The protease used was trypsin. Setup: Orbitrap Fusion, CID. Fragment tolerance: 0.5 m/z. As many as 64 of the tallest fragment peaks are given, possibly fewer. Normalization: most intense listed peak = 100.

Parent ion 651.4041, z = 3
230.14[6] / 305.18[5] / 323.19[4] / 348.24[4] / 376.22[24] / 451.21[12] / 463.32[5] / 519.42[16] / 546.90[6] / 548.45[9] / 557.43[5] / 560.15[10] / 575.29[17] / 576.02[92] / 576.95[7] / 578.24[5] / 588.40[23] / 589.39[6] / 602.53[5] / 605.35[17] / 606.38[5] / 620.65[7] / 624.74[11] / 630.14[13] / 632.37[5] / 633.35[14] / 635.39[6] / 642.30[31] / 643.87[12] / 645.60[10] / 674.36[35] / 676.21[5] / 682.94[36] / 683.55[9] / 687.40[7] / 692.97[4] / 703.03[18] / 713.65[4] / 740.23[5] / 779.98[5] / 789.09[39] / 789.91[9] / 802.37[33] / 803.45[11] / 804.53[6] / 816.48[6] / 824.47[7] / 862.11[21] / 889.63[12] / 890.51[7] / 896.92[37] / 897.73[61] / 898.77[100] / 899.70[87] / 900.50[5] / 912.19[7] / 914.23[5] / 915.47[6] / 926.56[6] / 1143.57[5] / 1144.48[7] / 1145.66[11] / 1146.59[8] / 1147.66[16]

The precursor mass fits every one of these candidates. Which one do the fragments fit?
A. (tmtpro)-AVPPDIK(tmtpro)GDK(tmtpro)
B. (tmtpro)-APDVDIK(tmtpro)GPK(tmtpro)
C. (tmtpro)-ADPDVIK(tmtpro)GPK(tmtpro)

(B)

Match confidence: very strong
Fragment assignments:
| m/z | ion |
|---|---|
| 576.02 | y5 2+ |
| 789.09 | y9 2+ |
| 682.94 | y7 2+ |
| 674.36 | b7 2+ |
| 802.37 | b5 |
| 376.22 | b1 |
| 588.40 | b3 or y3-NH3 |
| 703.03 | b8 2+ |
| 605.35 | y3 |
| 519.42 | y4 2+ |
| 633.35 | y6 2+ |
| 451.21 | y1 |
| 803.45 | b5 iso1 |
| 645.60 | prec-H2O 3+ |
| 548.45 | y2 |
| 687.40 | b4 |
| 915.47 | b6 |
| 606.38 | y3 iso1 |
| 779.98 | y9-H2O 2+ |
| 348.24 | a1 |